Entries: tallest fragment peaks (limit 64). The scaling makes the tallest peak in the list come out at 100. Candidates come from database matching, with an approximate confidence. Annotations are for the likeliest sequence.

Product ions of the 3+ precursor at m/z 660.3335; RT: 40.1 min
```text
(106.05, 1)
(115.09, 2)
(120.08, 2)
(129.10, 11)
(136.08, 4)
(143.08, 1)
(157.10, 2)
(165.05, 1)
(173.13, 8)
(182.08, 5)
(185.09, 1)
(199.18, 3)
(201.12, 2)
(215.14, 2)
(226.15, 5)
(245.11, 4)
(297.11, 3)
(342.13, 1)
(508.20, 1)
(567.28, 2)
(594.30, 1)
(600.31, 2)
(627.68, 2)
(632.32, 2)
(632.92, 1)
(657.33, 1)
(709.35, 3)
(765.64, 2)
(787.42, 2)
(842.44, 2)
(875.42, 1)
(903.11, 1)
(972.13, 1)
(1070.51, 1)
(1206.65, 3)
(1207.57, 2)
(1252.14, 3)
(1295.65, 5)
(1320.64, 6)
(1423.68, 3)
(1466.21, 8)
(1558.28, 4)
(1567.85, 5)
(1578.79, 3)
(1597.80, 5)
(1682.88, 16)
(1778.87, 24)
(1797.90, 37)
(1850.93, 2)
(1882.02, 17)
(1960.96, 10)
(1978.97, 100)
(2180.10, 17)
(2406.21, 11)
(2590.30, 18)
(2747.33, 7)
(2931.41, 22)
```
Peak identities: 182.08 y1 +Y, 297.11 y2 +D, 1778.87 y15, 201.12 b2 +SI, 1206.65 b11, 1567.85 b14 +ITF, 1682.88 b15 +D, 1797.90 b16 +D, 173.13 a2, 1978.97 p, 120.08 Imm-F, 136.08 Imm-Y
Potential peptides:
1. SIAKRYSTNGKITFDDY 90%
Molecular formula: C88H135N23O29
Precursor mass error: -0.5 ppm
Share of listed intensity explained: 50%
Cleavages seen: 5 of 16
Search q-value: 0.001
Protein's organism: Bos taurus
Observed mass: 1977.979 Da
Order taken from the database: S1-I2, A3-K11, I12-F14

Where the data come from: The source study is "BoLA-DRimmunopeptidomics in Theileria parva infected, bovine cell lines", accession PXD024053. The sample material stems from Bos taurus. No enzymatic digestion preceded the measurement of these peptides.